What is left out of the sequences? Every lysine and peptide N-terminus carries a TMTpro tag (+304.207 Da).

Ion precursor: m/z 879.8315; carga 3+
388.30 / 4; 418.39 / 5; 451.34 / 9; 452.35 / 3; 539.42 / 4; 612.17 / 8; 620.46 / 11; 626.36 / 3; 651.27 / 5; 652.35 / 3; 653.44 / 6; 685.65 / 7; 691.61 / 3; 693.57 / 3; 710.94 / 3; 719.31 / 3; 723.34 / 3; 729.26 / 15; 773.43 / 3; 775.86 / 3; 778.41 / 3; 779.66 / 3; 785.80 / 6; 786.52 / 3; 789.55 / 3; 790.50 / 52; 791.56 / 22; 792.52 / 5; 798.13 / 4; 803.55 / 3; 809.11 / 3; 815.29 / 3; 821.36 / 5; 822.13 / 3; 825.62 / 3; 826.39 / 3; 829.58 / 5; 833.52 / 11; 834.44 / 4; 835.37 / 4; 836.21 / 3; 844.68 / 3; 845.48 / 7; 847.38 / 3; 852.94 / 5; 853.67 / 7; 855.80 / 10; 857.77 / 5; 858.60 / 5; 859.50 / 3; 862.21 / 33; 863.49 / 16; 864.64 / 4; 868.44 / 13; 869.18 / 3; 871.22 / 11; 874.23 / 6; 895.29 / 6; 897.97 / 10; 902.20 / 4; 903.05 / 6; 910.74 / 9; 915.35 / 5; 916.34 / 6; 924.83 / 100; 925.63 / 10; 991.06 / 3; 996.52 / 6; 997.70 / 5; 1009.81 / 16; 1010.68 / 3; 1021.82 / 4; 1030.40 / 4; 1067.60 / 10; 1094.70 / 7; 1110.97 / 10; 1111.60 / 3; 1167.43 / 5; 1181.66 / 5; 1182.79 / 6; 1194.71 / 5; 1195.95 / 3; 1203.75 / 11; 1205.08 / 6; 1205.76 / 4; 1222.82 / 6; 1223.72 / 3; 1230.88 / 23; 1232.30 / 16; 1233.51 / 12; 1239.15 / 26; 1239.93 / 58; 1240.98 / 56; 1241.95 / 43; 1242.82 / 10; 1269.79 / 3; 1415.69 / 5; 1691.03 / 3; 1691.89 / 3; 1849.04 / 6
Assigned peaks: 451.34 -> y1 +K | 693.57 -> y3 +NQ | 790.50 -> y4 +P | 1222.82 -> y5 +K | 729.26 -> y7++ +SF | 903.05 -> y10++ +YAN | 1009.81 -> y12++ +NV | 1110.97 -> y14++ +SD | 418.39 -> b1 +L | 620.46 -> b3 +SD | 833.52 -> b5 +NV | 996.52 -> b6 +Y | 1067.60 -> b7 +A | 1181.66 -> b8 +N | 1415.69 -> b10 +SF | 924.83 -> b11++ +K | 1205.76 -> y5-NH3 | 452.35 -> y1 M+1 | 791.56 -> y4 M+1 | 834.44 -> b5 M+1 | 1223.72 -> y5 M+1
Leading candidate: LSDNVYANSFKPNQK, probability 99%
Precursor error: -0.7 ppm; Intensity explained: 33%; Bonds covered: 10 of 14; Observed mass: 2636.473 Da

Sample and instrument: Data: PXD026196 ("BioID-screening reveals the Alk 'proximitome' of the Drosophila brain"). Taxon: Drosophila melanogaster. Sample conditions: material: larval brain; extract: streptavidin pull-down of biotinylated proteins. Digest: trypsin. Peptides were fragmented with CID and the spectra were recorded on Orbitrap Fusion Lumos. Low-resolution MS/MS; allow 0.5 m/z on fragment masses.